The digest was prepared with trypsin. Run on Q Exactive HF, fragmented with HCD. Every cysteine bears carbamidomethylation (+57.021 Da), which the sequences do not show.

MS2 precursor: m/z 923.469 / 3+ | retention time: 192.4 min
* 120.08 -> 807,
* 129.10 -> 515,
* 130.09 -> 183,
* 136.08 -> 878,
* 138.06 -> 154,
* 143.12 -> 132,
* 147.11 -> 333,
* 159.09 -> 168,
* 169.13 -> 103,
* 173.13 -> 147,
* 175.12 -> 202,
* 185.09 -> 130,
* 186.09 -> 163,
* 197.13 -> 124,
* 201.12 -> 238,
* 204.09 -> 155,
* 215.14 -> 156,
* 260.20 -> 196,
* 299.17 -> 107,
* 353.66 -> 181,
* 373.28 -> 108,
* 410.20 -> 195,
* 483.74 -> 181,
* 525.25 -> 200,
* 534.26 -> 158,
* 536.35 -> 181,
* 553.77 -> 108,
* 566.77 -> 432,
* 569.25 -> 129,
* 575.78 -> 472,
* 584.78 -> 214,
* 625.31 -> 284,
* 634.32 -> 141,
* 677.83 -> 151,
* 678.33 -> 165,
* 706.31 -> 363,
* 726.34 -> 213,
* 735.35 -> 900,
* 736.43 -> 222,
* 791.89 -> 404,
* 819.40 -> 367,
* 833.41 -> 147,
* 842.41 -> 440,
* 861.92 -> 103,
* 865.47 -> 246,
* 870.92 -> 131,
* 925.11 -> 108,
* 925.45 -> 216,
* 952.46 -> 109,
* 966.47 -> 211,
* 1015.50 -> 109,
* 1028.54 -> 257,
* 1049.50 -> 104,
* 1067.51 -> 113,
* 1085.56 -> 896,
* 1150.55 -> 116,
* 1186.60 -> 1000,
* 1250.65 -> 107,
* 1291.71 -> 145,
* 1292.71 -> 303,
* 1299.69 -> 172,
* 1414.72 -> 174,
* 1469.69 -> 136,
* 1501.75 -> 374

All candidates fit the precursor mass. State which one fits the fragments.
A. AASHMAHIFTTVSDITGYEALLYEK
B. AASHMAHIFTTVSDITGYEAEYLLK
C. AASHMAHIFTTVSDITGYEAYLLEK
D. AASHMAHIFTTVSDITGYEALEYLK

B = AASHMAHIFTTVSDITGYEAEYLLK. The b and y ions that match come to 27 for A, 30 for B, 27 for C and 28 for D.

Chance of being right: 99%
Fragment annotation: y10 = 1186.60, b14++ = 735.35, y9 = 1085.56, immonium Y = 136.08, immonium F = 120.08, y1-H2O = 129.10, b11-H2O++ = 575.78, b16++ = 842.41, b15++ = 791.89, y13 = 1501.75, b8 = 819.40, b7 = 706.31, y1 = 147.11, b12-H2O++ = 625.31, y8 = 1028.54, y7 = 865.47, TV internal = 201.12, y6 = 736.43, b11++ = 584.78, b14-H2O++ = 726.34, b9 = 966.47, b10-H2O++ = 525.25, y2 = 260.20, b8++ = 410.20, y1-NH3 = 130.09, b7++ = 353.66, b9++ = 483.74, y4 = 536.35, y12 = 1414.72, y11 = 1299.69, b10++ = 534.26, IT internal = 215.14, b13++ = 677.83, TV-CO internal = 173.13, b16-H2O++ = 833.41, b12++ = 634.32, b14 = 1469.69, b17++ = 870.92, b6 = 569.25, IT-H2O internal = 197.13, b11-H2O = 1150.55, b10 = 1067.51, b18++ = 952.46, y3 = 373.28, b10-H2O = 1049.50, b17-H2O++ = 861.92